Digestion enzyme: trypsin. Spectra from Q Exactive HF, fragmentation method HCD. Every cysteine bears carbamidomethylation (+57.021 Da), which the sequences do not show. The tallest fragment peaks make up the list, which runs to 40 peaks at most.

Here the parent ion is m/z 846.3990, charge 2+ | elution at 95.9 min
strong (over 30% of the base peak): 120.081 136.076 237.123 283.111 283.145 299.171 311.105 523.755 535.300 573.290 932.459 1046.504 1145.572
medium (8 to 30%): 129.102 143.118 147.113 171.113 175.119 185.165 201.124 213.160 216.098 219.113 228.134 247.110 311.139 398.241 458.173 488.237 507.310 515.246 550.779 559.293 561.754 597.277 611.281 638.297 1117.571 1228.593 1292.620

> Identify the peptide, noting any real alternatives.
1) AVQVHPDANNVM[Oxidation]YFA, high

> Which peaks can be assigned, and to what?
120.081: Imm-F; 136.076: Imm-Y; 143.118: a2; 171.113: b2; 219.113: y2-H2O; 228.134: internal VQ; 237.123: y2; 247.110: internal VM[Oxidation]; 283.111: internal M[Oxidation]Y-CO; 283.145: internal YF-CO; 299.171: b3; 311.105: internal M[Oxidation]Y; 311.139: internal YF; 398.241: b4; 458.173: internal M[Oxidation]YF; 515.246: b10-NH3 2+; 523.755: b10 2+; 535.300: b5; 573.290: b11 2+; 611.281: internal PDANNV; 638.297: b12-NH3 2+; 932.459: b9; 1046.504: b10; 1117.571: a11; 1145.572: b11; 1292.620: b12

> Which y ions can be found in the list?
y2.

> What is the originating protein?
Protein argonaute-1 (alg-1, G5EES3, Caenorhabditis elegans), residues 1009 to 1023.

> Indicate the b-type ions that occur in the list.
b2, b3, b4, b5, b9, b10, b11 and b12.

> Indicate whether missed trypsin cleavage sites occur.
It has none.